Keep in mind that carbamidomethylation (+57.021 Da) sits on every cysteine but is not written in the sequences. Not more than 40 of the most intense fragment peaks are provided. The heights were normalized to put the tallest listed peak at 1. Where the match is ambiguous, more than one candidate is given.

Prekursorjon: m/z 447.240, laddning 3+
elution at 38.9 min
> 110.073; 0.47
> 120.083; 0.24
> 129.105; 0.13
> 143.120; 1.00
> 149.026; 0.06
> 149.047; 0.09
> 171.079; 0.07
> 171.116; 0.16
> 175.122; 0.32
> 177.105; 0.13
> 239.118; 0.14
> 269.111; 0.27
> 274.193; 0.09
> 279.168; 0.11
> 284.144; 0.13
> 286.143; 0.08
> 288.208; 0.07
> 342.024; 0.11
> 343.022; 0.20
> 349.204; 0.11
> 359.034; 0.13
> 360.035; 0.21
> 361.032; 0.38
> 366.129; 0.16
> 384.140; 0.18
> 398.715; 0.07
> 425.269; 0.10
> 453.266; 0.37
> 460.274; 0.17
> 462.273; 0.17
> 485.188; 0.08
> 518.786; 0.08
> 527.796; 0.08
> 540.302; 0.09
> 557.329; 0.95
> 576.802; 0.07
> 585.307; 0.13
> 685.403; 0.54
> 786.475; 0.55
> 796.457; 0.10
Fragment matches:
y1+: 175.122
y2+: 274.193
y3+: 460.274
y4+: 557.329
y4++: 279.168
y6+: 786.475
y7++: 462.273
y8++: 527.796
y9++: 585.307
b2+: 171.116
b3+: 286.143
y4-NH3+: 540.302
y7-H2O++: 453.266
y8-H2O++: 518.786
a2+: 143.120
internal HT: 239.118
internal MH: 269.111
internal PW: 284.144
internal DMH: 384.140
internal DMHT: 485.188
imm. H: 110.073
Proposed sequence: GLDMHTKPWVR
How sure: secure
Calculated monoisotopic mass: 1338.6867 Da
Explained intensity: 65%
Bond coverage: 8 of 10

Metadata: The sample was obtained from Homo sapiens. MS2 fragmentation method: HCD.